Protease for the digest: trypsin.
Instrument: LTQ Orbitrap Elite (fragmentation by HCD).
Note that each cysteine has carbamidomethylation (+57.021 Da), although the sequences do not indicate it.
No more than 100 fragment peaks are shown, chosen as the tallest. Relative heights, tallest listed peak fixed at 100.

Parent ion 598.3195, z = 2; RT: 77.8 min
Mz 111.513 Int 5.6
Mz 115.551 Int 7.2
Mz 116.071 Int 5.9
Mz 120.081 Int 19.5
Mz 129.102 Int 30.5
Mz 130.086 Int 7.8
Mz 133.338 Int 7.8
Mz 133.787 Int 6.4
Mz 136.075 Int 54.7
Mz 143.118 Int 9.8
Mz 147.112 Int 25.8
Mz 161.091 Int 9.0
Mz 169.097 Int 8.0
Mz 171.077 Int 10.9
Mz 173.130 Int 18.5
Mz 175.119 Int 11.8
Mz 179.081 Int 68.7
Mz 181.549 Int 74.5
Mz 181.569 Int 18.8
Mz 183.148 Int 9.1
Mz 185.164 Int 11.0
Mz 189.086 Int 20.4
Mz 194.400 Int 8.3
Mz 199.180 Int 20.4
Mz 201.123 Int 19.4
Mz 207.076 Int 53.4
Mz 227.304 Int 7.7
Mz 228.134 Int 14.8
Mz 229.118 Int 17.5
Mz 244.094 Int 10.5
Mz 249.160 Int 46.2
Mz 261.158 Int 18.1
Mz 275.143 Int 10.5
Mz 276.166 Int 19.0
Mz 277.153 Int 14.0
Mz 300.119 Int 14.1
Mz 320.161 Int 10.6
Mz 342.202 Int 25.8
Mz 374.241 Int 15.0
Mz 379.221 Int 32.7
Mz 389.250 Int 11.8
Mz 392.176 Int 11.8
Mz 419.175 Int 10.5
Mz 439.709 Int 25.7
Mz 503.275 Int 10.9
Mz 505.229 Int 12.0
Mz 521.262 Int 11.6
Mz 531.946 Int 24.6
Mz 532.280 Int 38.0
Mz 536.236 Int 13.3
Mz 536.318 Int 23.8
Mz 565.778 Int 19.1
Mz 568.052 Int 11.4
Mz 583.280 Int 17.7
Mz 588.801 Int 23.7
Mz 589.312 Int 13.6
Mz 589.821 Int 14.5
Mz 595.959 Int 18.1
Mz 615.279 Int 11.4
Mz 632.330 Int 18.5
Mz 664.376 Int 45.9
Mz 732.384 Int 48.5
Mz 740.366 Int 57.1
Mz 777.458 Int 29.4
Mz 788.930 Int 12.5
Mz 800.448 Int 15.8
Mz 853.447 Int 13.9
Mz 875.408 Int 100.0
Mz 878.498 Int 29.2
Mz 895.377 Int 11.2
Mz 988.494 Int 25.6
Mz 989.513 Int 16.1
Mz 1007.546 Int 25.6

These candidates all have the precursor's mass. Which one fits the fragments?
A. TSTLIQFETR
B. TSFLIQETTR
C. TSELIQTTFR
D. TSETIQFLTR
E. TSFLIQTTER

Option D. b and y ions matched to peaks: 4 for A, 4 for B, 4 for C, 10 for D and 3 for E.

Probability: 0.99
Identified fragments:
y1	175.119
y2	276.166
y3	389.250
y4	536.318
y5	664.376
y6	777.458
y7	878.498
y8	1007.546
b2	189.086
b4	419.175
b2-H2O	171.077
b3-H2O	300.119
a2	161.091
precursor-H2O²⁺	589.312
Imm-F	120.081